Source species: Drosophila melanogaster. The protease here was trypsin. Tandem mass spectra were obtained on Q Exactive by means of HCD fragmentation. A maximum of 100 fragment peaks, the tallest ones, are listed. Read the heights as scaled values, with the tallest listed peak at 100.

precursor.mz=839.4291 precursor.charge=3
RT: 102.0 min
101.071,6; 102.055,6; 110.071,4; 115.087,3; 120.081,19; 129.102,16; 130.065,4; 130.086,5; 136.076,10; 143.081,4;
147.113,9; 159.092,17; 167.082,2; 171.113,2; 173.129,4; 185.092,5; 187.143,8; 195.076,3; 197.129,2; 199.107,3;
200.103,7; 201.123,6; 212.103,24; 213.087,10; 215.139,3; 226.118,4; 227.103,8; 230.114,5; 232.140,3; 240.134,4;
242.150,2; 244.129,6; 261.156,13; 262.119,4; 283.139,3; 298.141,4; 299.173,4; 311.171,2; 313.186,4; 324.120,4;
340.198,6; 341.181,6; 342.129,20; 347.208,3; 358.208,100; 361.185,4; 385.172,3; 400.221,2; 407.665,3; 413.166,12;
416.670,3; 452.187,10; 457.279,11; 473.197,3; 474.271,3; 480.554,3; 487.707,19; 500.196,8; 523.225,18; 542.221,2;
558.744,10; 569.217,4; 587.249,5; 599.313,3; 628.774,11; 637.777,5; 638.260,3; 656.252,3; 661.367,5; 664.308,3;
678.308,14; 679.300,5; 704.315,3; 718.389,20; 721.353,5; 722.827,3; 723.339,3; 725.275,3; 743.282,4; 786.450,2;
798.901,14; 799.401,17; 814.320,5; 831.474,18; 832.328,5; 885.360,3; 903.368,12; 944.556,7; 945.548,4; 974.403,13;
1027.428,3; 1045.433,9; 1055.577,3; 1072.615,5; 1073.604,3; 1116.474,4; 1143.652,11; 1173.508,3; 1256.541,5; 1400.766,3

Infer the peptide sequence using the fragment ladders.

Precursor m/z = 839.4291, charge = 3+, neutral mass = 2515.265 Da.

Starting from water plus a proton (19.018), the y series reads from the C-terminus:
y1 147.113: +128.095 = K
y2 261.156: +114.043 = N
y3 358.208: +97.052 = P
y4 457.279: +99.071 = V
y6 661.367: +204.088 = a gap that may be F + G (this step gives no order)
y7 718.389: +57.022 = G
y8 831.474: +113.085 = L/I
y9 944.556: +113.082 = L/I
y10 1072.615: +128.059 = Q
y11 1143.652: +71.037 = A
Final y -> MH+: 1372.62 = a stretch that the mass alone does not identify

b series, read from the N-terminus, beginning at a proton (1.007):
b2 213.087: +212.080 = a gap that may be D + P (this step gives no order)
b3 342.129: +129.042 = E
b4 413.166: +71.037 = A
b5 500.196: +87.030 = S
b(n) 832.328: +332.132 = a stretch that the mass alone does not identify
b(n) 903.368: +71.040 = A
b(n) 974.403: +71.035 = A
b(n) 1045.433: +71.030 = A
b(n) 1116.474: +71.041 = A
b(n) 1173.508: +57.034 = G

b 1173.508 plus y 1143.652 differs from the neutral mass plus two protons by 200.12 = a gap that may be L/I + S, or T + V (this step gives no order)

Reading, N- to C-terminus: [212.080 Da]EAS[332.132 Da]AAAAG[200.12 Da]AQLLG[204.088 Da]VPNK (unresolved stretches are given as masses). Read L as L or I.

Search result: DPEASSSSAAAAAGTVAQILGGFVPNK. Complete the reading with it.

The gap of 212.080 is DP, calculated 212.080.
The gap of 332.132 is SSSA, calculated 332.133.
The gap of 200.12 is TV, calculated 200.116.
The gap of 204.088 is GF, calculated 204.090.
Whole peptide: calculated 2515.255 Da, measured 2515.265.

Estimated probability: 95%
Fragment annotation: imm Q 101.071, imm E 102.055, int AA-CO 115.087, imm F 120.081, y1-H2O+ 129.102, y1-NH3+ 130.086, int AA 143.081, y1+ 147.113, int VA 171.113, int TV-CO 173.129, a2+ 185.092, b2-H2O+ 195.076, int VP 197.129, int PE-CO 199.107, int AQ 200.103, int TV 201.123, int PN 212.103, b2+ 213.087, int PE 227.103, int SAA 230.114, int QI 242.150, y2-NH3+ 244.129, y2+ 261.156, int GGF 262.119, int PEA 298.141, int VAQ 299.173, int VPN 311.171, int AQI 313.186, b3-H2O+ 324.120, y3-H2O+ 340.198, y3-NH3+ 341.181, b3+ 342.129, y3+ 358.208, int GGFV 361.185, a4+ 385.172, int TVAQ 400.221, b4+ 413.166, y4+ 457.279, b5+ 500.196, b6-H2O+ 569.217, b7-H2O+ 656.252, y6+ 661.367, y7+ 718.389, b8-H2O+ 743.282, b9-H2O+ 814.320, y8+ 831.474, b9+ 832.328, b10-H2O+ 885.360, b10+ 903.368, y9+ 944.556, b11+ 974.403, b12-H2O+ 1027.428, b12+ 1045.433, y10-NH3+ 1055.577, y10+ 1072.615, b13+ 1116.474, y11+ 1143.652, b14+ 1173.508, b15-H2O+ 1256.541